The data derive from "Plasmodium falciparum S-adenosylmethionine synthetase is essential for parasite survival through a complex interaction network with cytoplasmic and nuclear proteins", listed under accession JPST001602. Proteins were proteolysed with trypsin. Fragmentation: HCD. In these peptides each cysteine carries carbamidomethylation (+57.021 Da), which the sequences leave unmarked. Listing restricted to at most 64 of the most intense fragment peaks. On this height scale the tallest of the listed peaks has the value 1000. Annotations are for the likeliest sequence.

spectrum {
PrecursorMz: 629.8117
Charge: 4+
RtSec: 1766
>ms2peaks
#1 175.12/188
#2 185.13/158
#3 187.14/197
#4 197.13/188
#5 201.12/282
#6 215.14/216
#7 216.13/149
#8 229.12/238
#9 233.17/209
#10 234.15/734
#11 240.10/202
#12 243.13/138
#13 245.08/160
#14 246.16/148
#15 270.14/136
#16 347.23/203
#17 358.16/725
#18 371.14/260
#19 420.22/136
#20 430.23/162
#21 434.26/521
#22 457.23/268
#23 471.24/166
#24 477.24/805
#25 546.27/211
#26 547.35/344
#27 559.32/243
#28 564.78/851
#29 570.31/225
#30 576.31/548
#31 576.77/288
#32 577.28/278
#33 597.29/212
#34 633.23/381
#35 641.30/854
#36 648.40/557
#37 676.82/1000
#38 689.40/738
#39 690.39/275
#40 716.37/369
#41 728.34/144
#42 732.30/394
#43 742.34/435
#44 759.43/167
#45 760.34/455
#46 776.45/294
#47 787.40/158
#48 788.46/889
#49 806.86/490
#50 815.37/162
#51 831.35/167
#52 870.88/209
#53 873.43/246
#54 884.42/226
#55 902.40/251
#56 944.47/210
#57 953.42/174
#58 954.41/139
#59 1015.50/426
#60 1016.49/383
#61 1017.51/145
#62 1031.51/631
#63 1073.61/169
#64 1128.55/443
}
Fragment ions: b12++ (676.82), b11++ (641.30), y2 (234.15), y6 (648.40), y4 (434.26), b14++ (806.86), b13++ (742.34), b9 (1015.50), b6 (732.30), b5 (633.23), y5 (547.35), y7 (776.45), b10++ (576.77), b8 (902.40), b15++ (870.88), y3 (347.23), b7 (831.35), y7-NH3 (759.43), int. QTIS (430.23), y2-H2O (216.13)
Peptide call: MRDDDVVAIHEAMEQQTISISK
Chance of being right: 99%
Next best: n/a
PTMs: none
Theoretical neutral mass: 2515.2047 Da
Error: +5.2 ppm
Matched intensity: 38%
Cleavages seen: 16 of 21
Precursor neutral mass: 2515.218 Da
Residues whose order the peaks leave open: M1-D5, S21-K22
Further peaks fit a co-eluting peptide: IDEIVLVGGSTR, 2+, precursor 629.86. Ions: y1 (175.12), b2 (229.12), b3 (358.16), y4 (420.22), b4 (471.24), y5 (477.24), b5 (570.31), y6 (576.31), y7 (689.40), y8 (788.46)